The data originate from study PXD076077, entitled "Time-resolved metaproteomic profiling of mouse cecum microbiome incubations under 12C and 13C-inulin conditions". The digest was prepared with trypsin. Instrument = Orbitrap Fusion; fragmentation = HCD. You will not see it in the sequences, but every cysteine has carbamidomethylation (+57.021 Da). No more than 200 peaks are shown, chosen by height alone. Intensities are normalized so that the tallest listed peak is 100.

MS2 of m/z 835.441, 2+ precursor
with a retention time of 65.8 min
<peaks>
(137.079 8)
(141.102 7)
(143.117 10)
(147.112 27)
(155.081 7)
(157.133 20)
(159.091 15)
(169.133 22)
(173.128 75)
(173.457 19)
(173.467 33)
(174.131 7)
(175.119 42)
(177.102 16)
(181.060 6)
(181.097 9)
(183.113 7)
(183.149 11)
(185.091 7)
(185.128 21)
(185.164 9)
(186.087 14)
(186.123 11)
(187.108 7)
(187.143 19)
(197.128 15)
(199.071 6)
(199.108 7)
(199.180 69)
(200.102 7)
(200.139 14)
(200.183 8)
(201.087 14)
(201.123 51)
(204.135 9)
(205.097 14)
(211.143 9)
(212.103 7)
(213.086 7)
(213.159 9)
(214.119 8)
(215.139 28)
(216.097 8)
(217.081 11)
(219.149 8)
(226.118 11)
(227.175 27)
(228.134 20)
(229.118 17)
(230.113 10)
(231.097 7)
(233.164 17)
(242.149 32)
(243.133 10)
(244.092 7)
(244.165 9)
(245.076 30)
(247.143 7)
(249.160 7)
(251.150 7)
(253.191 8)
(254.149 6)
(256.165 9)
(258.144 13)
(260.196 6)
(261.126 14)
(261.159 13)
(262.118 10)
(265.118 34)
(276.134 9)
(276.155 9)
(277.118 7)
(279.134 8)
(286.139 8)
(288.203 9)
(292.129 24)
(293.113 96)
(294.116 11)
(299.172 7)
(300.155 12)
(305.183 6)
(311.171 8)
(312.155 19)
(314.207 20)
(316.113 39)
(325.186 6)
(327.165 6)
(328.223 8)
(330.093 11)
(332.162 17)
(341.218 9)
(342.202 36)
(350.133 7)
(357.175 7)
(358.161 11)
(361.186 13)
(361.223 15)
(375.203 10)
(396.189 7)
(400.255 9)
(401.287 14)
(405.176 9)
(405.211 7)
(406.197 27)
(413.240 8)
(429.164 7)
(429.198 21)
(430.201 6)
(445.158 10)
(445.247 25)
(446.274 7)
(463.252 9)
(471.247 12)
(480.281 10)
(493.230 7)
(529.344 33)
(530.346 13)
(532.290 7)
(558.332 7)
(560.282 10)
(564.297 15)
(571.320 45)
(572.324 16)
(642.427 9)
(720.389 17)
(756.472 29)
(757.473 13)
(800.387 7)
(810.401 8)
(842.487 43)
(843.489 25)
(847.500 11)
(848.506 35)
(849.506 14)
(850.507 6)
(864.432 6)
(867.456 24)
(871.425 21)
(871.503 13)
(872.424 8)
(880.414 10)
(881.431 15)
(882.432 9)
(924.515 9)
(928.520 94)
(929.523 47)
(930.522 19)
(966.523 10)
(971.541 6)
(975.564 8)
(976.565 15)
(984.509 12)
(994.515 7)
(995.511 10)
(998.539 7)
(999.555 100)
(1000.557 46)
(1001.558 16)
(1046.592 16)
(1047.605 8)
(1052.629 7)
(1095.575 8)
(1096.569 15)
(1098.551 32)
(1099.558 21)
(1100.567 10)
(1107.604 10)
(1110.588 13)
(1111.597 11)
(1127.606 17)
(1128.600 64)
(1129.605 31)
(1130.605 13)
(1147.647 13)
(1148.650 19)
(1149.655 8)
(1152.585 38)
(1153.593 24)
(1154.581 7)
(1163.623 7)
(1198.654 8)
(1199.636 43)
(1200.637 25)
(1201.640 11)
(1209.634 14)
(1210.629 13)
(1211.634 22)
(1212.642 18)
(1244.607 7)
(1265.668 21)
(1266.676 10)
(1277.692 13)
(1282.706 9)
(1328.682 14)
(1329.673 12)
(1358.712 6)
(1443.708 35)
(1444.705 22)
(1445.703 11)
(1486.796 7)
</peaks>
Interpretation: LLDEAQ[Deamidated]AGDNIGALLR - 0.99
PTMs: deamidation on Q6; Calculated monoisotopic mass: 1668.8683 Da; Backbone bonds with an ion: 13 of 15; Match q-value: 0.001; Order not shown by the fragments: G12-A13
Fragment assignments:
mz,ion
175.119,y1
199.180,a2
200.183,a2 iso1
227.175,b2
242.149,IGA internal
244.092,AGD internal
288.203,y2
314.207,a3
316.113,DEA internal
342.202,b3
358.161,LDE internal
401.287,y3
429.198,LDEA internal
430.201,LDEA internal iso1
445.158,DEAQ[Deamidated] internal
471.247,b4
529.344,y5
530.346,y5 iso1
642.427,y6
756.472,y7
757.473,y7 iso1
871.503,y8
928.520,y9
929.523,y9 iso1
930.522,y9 iso2
999.555,y10
1000.557,y10 iso1
1001.558,y10 iso2
1110.588,y11-H2O
1111.597,y11-H2O iso1
1128.600,y11
1129.605,y11 iso1
1130.605,y11 iso2
1199.636,y12
1200.637,y12 iso1
1201.640,y12 iso2
1328.682,y13
1443.708,y14
1444.705,y14 iso1
1445.703,y14 iso2